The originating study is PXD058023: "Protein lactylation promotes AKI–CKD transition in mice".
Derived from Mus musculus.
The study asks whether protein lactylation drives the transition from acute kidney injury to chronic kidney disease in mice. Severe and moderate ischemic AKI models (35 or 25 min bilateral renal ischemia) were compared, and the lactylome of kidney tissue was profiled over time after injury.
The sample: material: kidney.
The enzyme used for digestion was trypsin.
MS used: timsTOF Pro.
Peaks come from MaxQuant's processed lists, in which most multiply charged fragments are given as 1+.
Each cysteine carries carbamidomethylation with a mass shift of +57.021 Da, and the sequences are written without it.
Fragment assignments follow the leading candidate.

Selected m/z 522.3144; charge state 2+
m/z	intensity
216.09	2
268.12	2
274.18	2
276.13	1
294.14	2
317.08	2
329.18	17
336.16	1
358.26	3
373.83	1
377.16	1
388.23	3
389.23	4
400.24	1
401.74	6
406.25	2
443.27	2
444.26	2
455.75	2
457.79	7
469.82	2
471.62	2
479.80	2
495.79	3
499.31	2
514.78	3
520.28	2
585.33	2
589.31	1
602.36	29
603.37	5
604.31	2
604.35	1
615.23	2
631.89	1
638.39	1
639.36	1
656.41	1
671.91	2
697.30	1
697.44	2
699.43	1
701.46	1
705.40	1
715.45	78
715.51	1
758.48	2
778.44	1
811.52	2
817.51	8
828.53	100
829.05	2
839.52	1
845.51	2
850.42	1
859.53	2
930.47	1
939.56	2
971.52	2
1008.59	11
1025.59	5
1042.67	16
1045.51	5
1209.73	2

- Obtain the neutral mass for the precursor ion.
  Take the m/z, subtract 1.00728, multiply what remains by 2, and you get 1042.614 Da.

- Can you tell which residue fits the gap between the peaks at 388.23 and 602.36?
  Subtraction gives 214.13, which matches the residue mass of lysine (K) with hydroxyisobutyrylation (214.13).

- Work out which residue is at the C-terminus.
  Arginine, R.

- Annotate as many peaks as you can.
  274.18 = y2 +VR, 388.23 = y3 +N, 602.36 = y4 +K[hydroxyisobutyryl], 715.45 = y5 +L, 828.53 = y6 +I, 216.09 = b2 +SQ, 329.18 = b3 +I, 656.41 = b5 +LK[hydroxyisobutyryl], 585.33 = y4-NH3, 406.25 = y6-NH3²⁺, 939.56 = y7-NH3, 638.39 = b5-H2O, 639.36 = b5-NH3

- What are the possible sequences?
  SQILK[hydroxyisobutyryl]NVR (prob. 0.90)

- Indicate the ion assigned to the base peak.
  The ion y6 accounts for m/z 828.53: the last 6 residues (ILKNVR), charge 1+.